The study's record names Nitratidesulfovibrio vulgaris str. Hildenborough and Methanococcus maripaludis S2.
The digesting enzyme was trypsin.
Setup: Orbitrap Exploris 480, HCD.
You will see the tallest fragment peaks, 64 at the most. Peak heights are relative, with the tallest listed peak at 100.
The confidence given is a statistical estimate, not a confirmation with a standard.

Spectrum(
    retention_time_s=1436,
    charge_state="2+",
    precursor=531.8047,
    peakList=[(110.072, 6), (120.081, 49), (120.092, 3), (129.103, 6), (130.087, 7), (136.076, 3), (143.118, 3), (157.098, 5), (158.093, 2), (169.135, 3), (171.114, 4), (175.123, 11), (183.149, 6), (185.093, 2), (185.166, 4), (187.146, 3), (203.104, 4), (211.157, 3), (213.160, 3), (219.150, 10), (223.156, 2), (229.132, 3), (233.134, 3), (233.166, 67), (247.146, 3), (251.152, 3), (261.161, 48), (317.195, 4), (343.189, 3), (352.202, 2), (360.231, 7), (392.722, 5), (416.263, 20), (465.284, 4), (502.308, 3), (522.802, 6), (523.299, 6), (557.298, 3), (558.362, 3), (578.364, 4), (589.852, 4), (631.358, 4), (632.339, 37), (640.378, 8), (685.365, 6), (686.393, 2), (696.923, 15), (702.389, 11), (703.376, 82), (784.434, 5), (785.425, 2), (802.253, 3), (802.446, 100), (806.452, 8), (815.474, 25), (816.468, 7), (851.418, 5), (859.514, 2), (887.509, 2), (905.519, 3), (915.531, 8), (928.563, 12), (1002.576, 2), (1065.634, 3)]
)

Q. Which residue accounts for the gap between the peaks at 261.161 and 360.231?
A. A gap of 99.070 fits valine (V), residue mass 99.068.

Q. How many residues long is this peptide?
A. 10 residues in total.

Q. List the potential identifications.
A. FLVATDVAAR
ID confidence: secure

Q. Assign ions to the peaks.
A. y8 802.45, y7 703.38, a2 233.17, immonium F 120.08, b2 261.16, y6 632.34, y4 416.26, y9 915.53, b3 360.23, p-H2O²⁺ 13C 523.30, p-H2O²⁺ 522.80, y7-H2O 685.37, y8-H2O²⁺ 392.72, y8-H2O 784.43, int(VA) 171.11, int(LV-CO) 185.17, y3 317.20, int(VA-CO) 143.12, y2-NH3 229.13, y7-H2O²⁺ 343.19, int(LV) 213.16, y1-NH3 158.09, y8-NH3 785.43
Further peaks fit a co-eluting peptide: TTLTLHIIAEAQKR/3 at m/z 532.32, with b2 203.10, y4 502.31, y5 631.36, y6 702.39, y7 815.47, y8 928.56